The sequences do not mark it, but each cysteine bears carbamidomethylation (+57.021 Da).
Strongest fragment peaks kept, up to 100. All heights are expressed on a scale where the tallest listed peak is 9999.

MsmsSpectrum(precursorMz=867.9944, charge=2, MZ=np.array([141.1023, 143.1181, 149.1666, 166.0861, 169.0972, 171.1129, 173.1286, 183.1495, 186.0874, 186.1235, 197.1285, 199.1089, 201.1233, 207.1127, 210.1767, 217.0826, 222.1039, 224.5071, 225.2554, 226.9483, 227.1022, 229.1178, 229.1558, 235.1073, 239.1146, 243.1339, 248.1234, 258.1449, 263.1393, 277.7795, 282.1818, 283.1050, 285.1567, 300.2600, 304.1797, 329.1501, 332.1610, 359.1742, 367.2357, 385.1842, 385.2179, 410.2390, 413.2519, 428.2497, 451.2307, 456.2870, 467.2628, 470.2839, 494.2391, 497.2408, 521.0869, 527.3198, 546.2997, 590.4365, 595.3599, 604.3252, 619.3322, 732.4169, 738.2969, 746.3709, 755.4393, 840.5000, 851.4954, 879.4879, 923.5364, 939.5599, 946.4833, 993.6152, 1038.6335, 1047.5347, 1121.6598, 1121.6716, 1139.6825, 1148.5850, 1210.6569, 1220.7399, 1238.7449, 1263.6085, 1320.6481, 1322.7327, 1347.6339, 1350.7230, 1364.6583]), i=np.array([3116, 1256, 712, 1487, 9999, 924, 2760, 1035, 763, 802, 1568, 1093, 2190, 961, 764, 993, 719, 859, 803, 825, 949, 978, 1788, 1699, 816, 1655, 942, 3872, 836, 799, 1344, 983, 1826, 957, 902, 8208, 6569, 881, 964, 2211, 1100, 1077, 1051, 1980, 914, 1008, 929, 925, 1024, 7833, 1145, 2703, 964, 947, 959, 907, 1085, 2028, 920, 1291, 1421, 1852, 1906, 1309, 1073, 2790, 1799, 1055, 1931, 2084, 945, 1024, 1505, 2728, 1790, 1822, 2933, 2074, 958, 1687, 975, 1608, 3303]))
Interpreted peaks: 166.0861 = y1+ | 329.1501 = y2+ | 497.2408 = y4+ | 171.1129 = b2+ | 428.2497 = b4+ | 527.3198 = b5+ | 840.5000 = b8+ | 939.5599 = b9+ | 470.2839 = b9++ | 1038.6335 = b10+ | 1139.6825 = b11+ | 1238.7449 = b12+ | 282.1818 = b3-NH3+ | 410.2390 = b4-H2O+ | 1121.6716 = b11-H2O+ | 1220.7399 = b12-H2O+ | 143.1181 = a2+ | 285.1567 = int(NAV) | 332.1610 = int(PAY) | 413.2519 = int(VKNA)
Peptide candidates:
- LGKEVKNAVVTVPAYF (prob. 99%)
Molecular formula: C82H131N19O22; Precursor error: +1.5 ppm; Matched intensity: 35%; Bond coverage: 10 of 15; Protein: Heat shock 70 kDa protein C (hsp-3, P27420); Protein positions: 166-181; Neutral mass: 1733.974 Da; Residues whose order the peaks leave open: L1-G2, K3-E4, K6-A8, P13-A14

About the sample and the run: Species of origin: Caenorhabditis elegans. The sample: strain: syp-4::ha(ie29); gfp::cosa-1(meIs8); genotype: HA-tagged SYP-4, GFP-tagged COSA-1; material: meiotic nuclei from germline; time: young adult (48 hours after L1); medium: peptone-enriched nematode growth medium with E. coli OP50; treatment: bait: anti-HA antibody (SYP-4::HA); extract: anti-HA immunoprecipitation, in-gel digestion. Protease: chymotrypsin.